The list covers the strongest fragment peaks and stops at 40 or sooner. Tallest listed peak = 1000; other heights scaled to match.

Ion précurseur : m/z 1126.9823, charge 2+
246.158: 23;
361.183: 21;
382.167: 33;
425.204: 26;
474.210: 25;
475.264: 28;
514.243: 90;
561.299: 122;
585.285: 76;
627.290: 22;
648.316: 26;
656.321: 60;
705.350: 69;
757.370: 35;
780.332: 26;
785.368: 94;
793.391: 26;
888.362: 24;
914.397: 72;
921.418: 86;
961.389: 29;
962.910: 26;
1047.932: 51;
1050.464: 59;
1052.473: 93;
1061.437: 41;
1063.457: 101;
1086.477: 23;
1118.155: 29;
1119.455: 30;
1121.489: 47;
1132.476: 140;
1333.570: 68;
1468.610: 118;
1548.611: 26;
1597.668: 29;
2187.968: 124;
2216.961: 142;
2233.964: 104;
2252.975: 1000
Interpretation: AAELEAAEEM[Oxidation]AAEESGSSLDAR (prob. 0.99)
Chemical formula: C89H145N25O41S; Precursor error: -11.1 ppm; Backbone bonds with an ion: 14 of 21; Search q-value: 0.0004; Neutral mass: 2251.950 Da; Stretches of unproven order: A1-E5, E14-S15, S18-L19, A21-R22
Annotation: 246.158: y2 | 361.183: y3 | 561.299: y5 | 648.316: y6 | 705.350: y7 | 921.418: y9 | 1050.464: y10 | 1121.489: y11 | 1468.610: y14 | 1597.668: y15 | 514.243: b5 | 585.285: b6 | 656.321: b7 | 785.368: b8 | 914.397: b9 | 1061.437: b10 | 1132.476: b11 | 1548.611: b15 | 757.370: a8 | 2252.975: p

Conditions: The digesting enzyme was trypsin. For these measurements the instrument was timsTOF Pro.